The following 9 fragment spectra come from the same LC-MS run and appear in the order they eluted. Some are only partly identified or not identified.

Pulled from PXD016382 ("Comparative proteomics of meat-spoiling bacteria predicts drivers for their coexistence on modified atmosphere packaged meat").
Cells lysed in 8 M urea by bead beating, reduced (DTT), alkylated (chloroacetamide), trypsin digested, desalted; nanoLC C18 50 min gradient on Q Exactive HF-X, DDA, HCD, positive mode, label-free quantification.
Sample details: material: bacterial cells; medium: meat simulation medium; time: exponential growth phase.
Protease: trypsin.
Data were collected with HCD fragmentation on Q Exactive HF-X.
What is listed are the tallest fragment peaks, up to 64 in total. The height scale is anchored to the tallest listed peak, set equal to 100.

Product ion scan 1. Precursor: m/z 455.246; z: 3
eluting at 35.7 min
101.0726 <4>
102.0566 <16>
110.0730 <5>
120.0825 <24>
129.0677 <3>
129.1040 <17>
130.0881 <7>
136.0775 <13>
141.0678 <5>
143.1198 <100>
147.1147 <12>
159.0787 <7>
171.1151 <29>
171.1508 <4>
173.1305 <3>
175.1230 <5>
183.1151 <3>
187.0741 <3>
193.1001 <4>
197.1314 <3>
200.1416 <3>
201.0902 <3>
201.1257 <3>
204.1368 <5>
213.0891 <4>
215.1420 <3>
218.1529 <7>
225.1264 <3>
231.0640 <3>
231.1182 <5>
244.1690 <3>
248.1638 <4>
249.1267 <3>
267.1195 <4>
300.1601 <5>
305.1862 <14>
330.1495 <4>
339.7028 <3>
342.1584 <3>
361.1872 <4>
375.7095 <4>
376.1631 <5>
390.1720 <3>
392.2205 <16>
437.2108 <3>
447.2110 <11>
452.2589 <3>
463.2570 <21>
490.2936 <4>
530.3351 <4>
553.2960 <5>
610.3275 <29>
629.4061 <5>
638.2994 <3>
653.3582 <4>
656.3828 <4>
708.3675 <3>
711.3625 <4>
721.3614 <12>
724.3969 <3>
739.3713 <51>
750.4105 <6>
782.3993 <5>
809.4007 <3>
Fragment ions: y1 +K (147.1147), y2 +T (248.1638), y4 +EL (490.2936), y5 +Y (653.3582), y6 +P (750.4105), y6++ (375.7095), y1-H2O (129.1040), y1-NH3 (130.0881), immonium Q (101.0726), immonium E (102.0566), immonium Y (136.0775)
Top candidate: KLDQEPYELTK
Certainty: 90%
Mods: none | Intensity explained: 16%
Probable second peptide in the scan: GIEFASSAK/2 at m/z 455.24, with b2 (171.1151), y2 (218.1529), b3 (300.1601), y3 (305.1862), y4 (392.2205), y5 (463.2570), y6 (610.3275), y7 (739.3713)

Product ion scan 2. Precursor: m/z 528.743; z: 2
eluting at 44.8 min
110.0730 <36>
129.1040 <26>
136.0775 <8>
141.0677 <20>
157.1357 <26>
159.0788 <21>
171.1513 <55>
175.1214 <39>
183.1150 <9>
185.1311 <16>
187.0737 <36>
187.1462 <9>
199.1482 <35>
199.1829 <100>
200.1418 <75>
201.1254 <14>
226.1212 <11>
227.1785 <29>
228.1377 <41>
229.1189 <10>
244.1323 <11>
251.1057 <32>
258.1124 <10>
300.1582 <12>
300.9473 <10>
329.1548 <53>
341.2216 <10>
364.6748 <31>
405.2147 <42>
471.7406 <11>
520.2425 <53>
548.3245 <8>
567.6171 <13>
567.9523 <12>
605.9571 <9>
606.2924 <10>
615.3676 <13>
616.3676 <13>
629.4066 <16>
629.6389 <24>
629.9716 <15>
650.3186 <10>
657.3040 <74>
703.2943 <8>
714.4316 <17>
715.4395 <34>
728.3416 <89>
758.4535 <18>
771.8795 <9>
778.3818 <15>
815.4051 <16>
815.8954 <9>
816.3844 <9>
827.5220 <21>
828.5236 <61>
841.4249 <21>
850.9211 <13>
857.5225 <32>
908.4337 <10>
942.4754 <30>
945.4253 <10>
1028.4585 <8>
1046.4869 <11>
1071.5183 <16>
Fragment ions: y1 +R (175.1214), y4 +YLP (548.3245), y6 +DD (778.3818), a2 (251.1057), immonium Y (136.0775)
Top candidate: DYDDYLPR
Certainty: 90%
Mods: none | Intensity explained: 6%

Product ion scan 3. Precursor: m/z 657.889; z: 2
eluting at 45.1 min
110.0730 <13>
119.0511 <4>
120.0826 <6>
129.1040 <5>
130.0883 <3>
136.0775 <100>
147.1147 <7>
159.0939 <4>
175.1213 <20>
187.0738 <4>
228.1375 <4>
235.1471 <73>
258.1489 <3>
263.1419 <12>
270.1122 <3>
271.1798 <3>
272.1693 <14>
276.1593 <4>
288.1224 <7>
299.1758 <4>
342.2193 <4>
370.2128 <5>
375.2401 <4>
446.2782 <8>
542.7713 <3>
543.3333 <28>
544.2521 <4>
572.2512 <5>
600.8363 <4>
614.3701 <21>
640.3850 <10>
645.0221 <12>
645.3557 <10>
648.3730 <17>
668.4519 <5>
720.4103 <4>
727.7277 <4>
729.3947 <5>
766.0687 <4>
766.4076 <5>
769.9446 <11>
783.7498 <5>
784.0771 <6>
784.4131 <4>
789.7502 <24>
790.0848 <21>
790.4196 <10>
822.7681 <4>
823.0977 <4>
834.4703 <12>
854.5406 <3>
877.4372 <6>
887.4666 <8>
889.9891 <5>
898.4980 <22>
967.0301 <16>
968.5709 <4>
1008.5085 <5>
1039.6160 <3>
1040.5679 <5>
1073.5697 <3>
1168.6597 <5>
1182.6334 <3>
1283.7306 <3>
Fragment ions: y1 +K (147.1147), y2 +E (276.1593), b6 (668.4519), b7 +W (854.5406), b8 +N (968.5709), b9 +A (1039.6160), b10 +E (1168.6597), y1-H2O (129.1040), y1-NH3 (130.0883), y2-H2O (258.1489), immonium W (159.0939)
Top candidate: RLILTAWNAEK
Certainty: 90%
Mods: none | Intensity explained: 7%

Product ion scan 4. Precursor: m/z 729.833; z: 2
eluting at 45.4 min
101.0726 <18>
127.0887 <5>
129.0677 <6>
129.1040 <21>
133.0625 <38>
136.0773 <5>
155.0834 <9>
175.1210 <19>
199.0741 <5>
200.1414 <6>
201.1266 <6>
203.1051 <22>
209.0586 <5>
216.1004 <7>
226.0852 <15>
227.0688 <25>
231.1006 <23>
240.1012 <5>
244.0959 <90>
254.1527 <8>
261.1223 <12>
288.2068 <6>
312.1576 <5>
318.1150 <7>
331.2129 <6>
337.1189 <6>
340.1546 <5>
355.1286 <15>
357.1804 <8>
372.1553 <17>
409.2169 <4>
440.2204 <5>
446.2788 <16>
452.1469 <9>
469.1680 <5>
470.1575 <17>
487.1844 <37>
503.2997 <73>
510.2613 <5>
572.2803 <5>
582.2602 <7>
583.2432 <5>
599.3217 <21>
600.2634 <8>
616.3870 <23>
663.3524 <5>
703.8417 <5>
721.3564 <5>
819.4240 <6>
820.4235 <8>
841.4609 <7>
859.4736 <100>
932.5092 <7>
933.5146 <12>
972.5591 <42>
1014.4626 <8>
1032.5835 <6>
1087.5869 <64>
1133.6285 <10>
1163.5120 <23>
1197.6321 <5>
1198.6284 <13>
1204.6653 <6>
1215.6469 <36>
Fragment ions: y4 (510.2613), y8 (1014.4626), y1-H2O (129.1040), b2-H2O (199.0741)
Top candidate: ESDLNENFTFDK
Certainty: 60%

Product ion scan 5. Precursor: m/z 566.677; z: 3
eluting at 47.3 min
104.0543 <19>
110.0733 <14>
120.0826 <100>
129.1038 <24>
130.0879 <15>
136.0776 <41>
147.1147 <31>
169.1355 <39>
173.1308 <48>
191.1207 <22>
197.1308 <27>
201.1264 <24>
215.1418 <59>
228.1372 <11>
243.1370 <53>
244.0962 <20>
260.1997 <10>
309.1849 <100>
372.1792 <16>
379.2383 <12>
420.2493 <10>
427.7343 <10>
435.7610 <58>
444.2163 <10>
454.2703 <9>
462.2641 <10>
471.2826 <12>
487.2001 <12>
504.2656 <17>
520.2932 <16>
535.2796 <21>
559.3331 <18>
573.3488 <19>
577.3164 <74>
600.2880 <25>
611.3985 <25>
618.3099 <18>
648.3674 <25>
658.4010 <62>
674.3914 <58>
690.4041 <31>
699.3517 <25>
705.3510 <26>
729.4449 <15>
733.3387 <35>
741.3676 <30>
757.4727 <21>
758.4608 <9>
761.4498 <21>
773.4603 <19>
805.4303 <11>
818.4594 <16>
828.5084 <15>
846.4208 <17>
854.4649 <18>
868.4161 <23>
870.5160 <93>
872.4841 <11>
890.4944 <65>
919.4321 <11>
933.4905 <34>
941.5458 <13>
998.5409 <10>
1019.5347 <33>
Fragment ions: y1 +K (147.1147), y5 (573.3488), y6 +T (674.3914), y7 +V (773.4603), y8 +P (870.5160), y8++ (435.7610), y9 +A (941.5458), y9++ (471.2826), b5 (559.3331), b6 +V (658.4010), b7 +V (757.4727), b7++ (379.2383), b8 +A (828.5084), y1-H2O (129.1038), y1-NH3 (130.0879), immonium F (120.0826)
Top candidate: SKFPVVVAPVTGQLQK
Certainty: 90%
Mods: none | Intensity explained: 32%
Probable second peptide in the scan: IEELLDTTAK/2 at m/z 566.81, with b2 (243.1370), b3 (372.1792), y4 (420.2493), y5 (535.2796), y6 (648.3674), y7 (761.4498), y8 (890.4944), y9 (1019.5347)

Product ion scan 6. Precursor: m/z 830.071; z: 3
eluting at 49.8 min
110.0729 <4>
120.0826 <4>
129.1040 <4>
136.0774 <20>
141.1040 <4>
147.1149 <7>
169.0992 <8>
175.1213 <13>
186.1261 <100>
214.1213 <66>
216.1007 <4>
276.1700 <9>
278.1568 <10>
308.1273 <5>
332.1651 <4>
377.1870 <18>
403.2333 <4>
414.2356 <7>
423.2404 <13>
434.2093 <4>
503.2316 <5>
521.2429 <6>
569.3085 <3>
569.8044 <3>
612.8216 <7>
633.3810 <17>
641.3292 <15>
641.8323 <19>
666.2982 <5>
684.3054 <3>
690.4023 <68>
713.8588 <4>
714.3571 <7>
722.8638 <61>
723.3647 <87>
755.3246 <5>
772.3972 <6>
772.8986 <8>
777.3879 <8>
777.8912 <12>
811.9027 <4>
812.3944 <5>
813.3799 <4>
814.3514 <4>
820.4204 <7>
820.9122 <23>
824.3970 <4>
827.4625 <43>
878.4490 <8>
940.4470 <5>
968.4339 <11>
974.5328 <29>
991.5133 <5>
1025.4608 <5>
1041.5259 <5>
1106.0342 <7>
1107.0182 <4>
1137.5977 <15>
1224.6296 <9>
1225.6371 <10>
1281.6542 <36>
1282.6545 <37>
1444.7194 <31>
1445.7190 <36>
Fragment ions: y1 +K (147.1149), y2 +M (278.1568), b8 (1041.5259), b18++ (1106.0342), y1-H2O (129.1040), precursor-NH3+++ (824.3970), immonium H (110.0729), immonium F (120.0826)
Top candidate: RVQQLWDDFQTAHQLDNDMK
Certainty: 60%

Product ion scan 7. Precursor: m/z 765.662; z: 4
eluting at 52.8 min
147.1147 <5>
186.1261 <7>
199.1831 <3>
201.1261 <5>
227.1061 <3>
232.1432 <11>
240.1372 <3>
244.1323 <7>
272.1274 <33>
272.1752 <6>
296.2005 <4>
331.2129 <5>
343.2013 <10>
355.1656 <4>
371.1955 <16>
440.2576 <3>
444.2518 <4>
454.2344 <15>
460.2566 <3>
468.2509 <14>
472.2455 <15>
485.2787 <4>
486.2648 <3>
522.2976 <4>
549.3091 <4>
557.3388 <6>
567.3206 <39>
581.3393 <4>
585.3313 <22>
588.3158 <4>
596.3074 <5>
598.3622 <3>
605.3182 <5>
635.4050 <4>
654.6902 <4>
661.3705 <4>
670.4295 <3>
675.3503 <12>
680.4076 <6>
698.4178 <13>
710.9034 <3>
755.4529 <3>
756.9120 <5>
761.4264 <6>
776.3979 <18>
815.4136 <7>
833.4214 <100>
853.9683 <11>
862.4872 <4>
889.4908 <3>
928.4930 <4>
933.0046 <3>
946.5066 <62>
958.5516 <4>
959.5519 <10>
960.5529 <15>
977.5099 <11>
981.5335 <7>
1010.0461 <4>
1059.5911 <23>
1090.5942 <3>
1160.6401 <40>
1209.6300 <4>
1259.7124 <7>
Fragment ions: y2 +PR (272.1752), y5 +HLI (635.4050), y7 +HW (958.5516), y10++ +LYS (661.3705), y11++ +V (710.9034), y12++ +T (761.4264), y14++ +GQ (853.9683), y15++ +A (889.4908), y16++ +S (933.0046), y17++ +P (981.5335), y17+++ (654.6902), y18++ +G (1010.0461), b2 +IS (201.1261), b5 +GLN (485.2787), b6 +I (598.3622), y9-NH3++ (596.3074), b3-H2O (240.1372), b5-NH3 (468.2509), b6-NH3 (581.3393)
Top candidate: ISGLNIQSNNGPSAGQTVLYSHWHLIPR
Certainty: 90%
Mods: none | Intensity explained: 14%

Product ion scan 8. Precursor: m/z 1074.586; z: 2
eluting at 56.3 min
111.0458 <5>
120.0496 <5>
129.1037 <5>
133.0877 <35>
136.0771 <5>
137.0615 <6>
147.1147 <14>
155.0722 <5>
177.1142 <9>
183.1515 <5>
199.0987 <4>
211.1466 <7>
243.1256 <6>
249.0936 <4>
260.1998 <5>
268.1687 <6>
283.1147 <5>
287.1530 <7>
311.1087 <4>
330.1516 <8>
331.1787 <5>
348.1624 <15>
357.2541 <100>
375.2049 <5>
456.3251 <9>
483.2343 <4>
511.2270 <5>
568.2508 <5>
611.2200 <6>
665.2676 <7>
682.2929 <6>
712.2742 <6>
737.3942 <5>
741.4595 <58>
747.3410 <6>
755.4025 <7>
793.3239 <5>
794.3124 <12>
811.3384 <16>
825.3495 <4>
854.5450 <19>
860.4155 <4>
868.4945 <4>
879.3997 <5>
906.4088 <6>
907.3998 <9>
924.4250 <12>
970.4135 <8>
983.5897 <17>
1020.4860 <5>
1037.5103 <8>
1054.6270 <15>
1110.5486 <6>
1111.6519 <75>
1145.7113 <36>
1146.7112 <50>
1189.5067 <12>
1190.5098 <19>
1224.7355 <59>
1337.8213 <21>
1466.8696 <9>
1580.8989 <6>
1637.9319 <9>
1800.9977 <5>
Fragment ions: y1 +K (147.1147), y2 +L (260.1998), y3 +P (357.2541), y4 +V (456.3251), y7 +PST (741.4595), y8 +L (854.5450), y9 +E (983.5897), y10 +A (1054.6270), y11 +G (1111.6519), y12 +L (1224.7355), y13 +I (1337.8213), y14 +E (1466.8696), y15 +N (1580.8989), y16 +G (1637.9319), y17 +Y (1800.9977), b3 +VTM(+15.99) (348.1624), b4 +Y (511.2270), b5 +G (568.2508), b6 +N (682.2929), b7 +E (811.3384), b8 +I (924.4250), b9 +L (1037.5103), y1-H2O (129.1037), b3-H2O (330.1516), b6-NH3 (665.2676), b7-CH4SO (747.3410), b7-H2O (793.3239), b7-NH3 (794.3124), b8-H2O (906.4088), b8-NH3 (907.3998), b9-NH3 (1020.4860), a4 (483.2343), LP-CO internal (183.1515), LP internal (211.1466), TM(+15.99) internal (249.0936), M(+15.99)Y-CO internal (283.1147), M(+15.99)Y internal (311.1087), immonium Y (136.0771)
Top candidate: VTM(+15.99)YGNEILGAELPSTVPLK
Certainty: 90%
Mods: oxidation on M3 | Intensity explained: 68% | From protein: Elongation factor P (efp, A0A9Q3SXD3) | Taxon: Leuconostoc gasicomitatum

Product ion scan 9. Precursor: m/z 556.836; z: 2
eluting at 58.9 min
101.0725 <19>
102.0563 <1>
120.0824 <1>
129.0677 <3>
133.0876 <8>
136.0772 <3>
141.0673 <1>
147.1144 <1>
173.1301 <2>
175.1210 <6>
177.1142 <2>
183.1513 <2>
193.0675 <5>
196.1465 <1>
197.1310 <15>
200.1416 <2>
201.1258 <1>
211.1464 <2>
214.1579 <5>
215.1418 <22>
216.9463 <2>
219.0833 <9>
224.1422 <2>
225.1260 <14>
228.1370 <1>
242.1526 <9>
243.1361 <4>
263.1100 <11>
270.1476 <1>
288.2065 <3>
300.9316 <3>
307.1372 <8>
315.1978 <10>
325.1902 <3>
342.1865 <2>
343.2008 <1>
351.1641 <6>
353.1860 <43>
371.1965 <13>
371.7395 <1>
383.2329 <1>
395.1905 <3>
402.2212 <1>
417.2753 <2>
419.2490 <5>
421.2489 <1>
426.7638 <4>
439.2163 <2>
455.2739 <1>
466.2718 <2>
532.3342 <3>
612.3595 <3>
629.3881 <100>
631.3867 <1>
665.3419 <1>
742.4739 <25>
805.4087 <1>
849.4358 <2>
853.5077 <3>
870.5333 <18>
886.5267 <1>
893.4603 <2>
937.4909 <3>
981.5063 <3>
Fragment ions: y1 +R (175.1210), y2 +I (288.2065), y3 +M (419.2490), y4 +L (532.3342), y5 +P (629.3881), y5++ (315.1978), y6 +L (742.4739), y6++ (371.7395), y7 +Q (870.5333), b2 +EL (243.1361), b3 +Q (371.1965), y3-NH3 (402.2212), y5-NH3 (612.3595), y7-NH3 (853.5077), b2-H2O (225.1260), b3-H2O (353.1860), b4-H2O (466.2718), a1 (102.0563), a2 (215.1418), a3 (343.2008), LP-CO internal (183.1513), LP internal (211.1464), LQ-CO internal (214.1579), LQ internal (242.1526), PLM internal (342.1865), LPLM internal (455.2739), immonium Q (101.0725)
Top candidate: ELQLPLMIR
Certainty: 99%
Mods: none | Intensity explained: 73%